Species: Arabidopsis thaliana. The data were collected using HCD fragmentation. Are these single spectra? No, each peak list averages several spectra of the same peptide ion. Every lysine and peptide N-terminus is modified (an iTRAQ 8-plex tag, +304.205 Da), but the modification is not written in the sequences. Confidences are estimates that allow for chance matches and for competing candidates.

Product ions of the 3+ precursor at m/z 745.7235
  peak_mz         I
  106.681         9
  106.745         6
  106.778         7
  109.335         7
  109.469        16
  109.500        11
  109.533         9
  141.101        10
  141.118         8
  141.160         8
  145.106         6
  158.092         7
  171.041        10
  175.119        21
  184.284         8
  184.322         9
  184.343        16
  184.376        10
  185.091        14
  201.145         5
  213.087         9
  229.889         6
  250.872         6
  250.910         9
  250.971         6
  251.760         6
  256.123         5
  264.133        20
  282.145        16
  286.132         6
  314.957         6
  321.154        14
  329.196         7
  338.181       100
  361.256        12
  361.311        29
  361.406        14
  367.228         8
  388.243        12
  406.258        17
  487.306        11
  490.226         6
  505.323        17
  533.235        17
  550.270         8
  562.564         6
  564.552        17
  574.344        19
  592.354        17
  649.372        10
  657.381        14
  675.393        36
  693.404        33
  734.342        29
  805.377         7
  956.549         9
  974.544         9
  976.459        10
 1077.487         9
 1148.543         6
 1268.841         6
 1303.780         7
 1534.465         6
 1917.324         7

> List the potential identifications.
TVSTPPSIATGNAPSPDYR - 99%

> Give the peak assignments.
y2 338.181, b4-H2O 675.393, b4 693.404, y6 734.342, y1 175.119, PPS-H2O internal 264.133, b3-H2O 574.344, b2 505.323, b1 406.258, y4-NH3 533.235, b3 592.354, PPS internal 282.145, y2-NH3 321.154, PS internal 185.091, b2-H2O 487.306, y9 976.459, b7-H2O 956.549, PD internal 213.087, y10 1077.487, b7 974.544, y4 550.270, y1-NH3 158.092, y7 805.377, y11 1148.543, APS internal 256.123

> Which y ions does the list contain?
y1, y2, y4, y6, y7, y9, y10 and y11.

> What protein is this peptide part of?
Acetylglutamate kinase, chloroplastic (NAGK, Q9SCL7), residues 51 to 69.

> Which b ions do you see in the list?
b1, b2, b3, b4 and b7.

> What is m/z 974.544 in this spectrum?
At m/z 974.544 the ion is b7, which denotes the first 7 residues (TVSTPPS), charge 1+.